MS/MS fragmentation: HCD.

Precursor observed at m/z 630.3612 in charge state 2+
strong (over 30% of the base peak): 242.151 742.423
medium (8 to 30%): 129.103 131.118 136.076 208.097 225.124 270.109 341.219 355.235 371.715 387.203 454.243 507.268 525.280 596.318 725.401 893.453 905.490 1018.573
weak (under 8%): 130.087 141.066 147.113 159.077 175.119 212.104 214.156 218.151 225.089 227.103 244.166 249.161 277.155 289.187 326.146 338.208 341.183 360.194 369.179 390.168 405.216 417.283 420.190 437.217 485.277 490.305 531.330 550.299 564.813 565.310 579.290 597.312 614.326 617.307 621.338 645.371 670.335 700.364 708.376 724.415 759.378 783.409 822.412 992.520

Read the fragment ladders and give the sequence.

The precursor at m/z 630.3612, charge 2+, has a neutral mass of 1258.708 Da.

y series read C-terminus first; origin at water plus a proton (19.018):
y1 147.113: +128.095 = K
y2 218.151: +71.038 = A
y3 289.187: +71.036 = A
y4 417.283: +128.096 = K
y5 531.330: +114.047 = N
y6 645.371: +114.041 = N
y7 742.423: +97.052 = P
y8 905.490: +163.067 = Y
y9 1018.573: +113.083 = L/I
Taking the last y ion from MH+ leaves 241.14 = a gap that fits L/I + Q (order open)

b series, N-terminal residue first, counted from a proton (1.007):
b2 242.151: +241.144 = a gap that fits L/I + Q (order open)
b3 355.235: +113.084 = L/I

Result: {241.144}LYPNNKAAK, incomplete where a mass is shown. L is written for L/I.

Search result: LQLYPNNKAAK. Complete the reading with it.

LQ weighs 241.143, for the gap of 241.144.
Its calculated mass is 1258.703 Da, and the precursor gives 1258.708.

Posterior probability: 0.99
Peak labels: 129.103 = y1-H2O, 130.087 = y1-NH3, 136.076 = imm Y, 147.113 = y1, 212.104 = internal PN, 214.156 = a2, 218.151 = y2, 225.124 = b2-NH3, 242.151 = b2, 249.161 = internal LY-CO, 277.155 = internal LY, 289.187 = y3, 326.146 = internal PNN, 338.208 = b3-NH3, 355.235 = b3, 371.715 = y7 2+, 405.216 = internal QLY, 417.283 = y4, 454.243 = internal PNNK, 525.280 = internal PNNKA, 531.330 = y5, 565.310 = y10-NH3 2+, 596.318 = internal PNNKAA, 645.371 = y6, 725.401 = y7-NH3, 742.423 = y7, 905.490 = y8, 1018.573 = y9